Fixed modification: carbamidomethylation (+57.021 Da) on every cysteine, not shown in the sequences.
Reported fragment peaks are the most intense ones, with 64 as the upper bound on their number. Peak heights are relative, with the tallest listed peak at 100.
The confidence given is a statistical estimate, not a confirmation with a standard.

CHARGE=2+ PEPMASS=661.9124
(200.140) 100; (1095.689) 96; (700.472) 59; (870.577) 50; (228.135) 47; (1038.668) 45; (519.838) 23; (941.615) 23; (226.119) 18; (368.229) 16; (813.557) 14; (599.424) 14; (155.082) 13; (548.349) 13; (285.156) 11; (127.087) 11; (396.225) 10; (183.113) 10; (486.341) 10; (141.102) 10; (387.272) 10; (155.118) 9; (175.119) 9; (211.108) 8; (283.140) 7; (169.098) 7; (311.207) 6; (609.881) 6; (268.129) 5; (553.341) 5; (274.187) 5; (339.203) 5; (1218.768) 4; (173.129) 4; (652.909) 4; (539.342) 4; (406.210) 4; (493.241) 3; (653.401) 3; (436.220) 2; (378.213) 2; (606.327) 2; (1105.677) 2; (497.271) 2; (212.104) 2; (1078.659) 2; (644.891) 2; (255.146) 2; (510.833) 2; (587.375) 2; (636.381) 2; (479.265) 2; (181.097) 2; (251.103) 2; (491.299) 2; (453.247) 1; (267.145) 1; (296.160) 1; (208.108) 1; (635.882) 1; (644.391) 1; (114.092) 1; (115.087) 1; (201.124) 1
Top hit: NIGPAGITLVIVR - 99%
Formula: C60H107N17O16
Monoisotopic mass: 1321.8082 Da
Precursor error: +1.6 ppm
Cleavages seen: 11 of 12
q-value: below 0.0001
Identified fragments: 175.119 (y1) | 274.187 (y2) | 387.272 (y3) | 486.341 (y4) | 599.424 (y5) | 700.472 (y6) | 813.557 (y7) | 870.577 (y8) | 941.615 (y9) | 1038.668 (y10) | 519.838 (y10^2) | 1095.689 (y11) | 548.349 (y11^2) | 228.135 (b2) | 285.156 (b3) | 453.247 (b5) | 510.833 (y10-H2O^2) | 1078.659 (y11-NH3) | 539.342 (y11-H2O^2) | 211.108 (b2-NH3) | 267.145 (b3-H2O) | 268.129 (b3-NH3) | 436.220 (b5-NH3) | 493.241 (b6-NH3) | 606.327 (b7-NH3) | 200.140 (a2) | 652.909 (prec-H2O^2) | 653.401 (prec-NH3^2) | 127.087 (internal GP-CO) | 141.102 (internal PA-CO) | 155.082 (internal GP) | 169.098 (internal PA) | 226.119 (internal GPA) | 283.140 (internal GPAG) | 339.203 (internal IGPA) | 553.341 (internal PAGITL)

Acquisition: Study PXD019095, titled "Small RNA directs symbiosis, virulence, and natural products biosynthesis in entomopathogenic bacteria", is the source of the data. organism=Photorhabdus laumondii. The protease here was trypsin. Spectra were acquired on Q Exactive.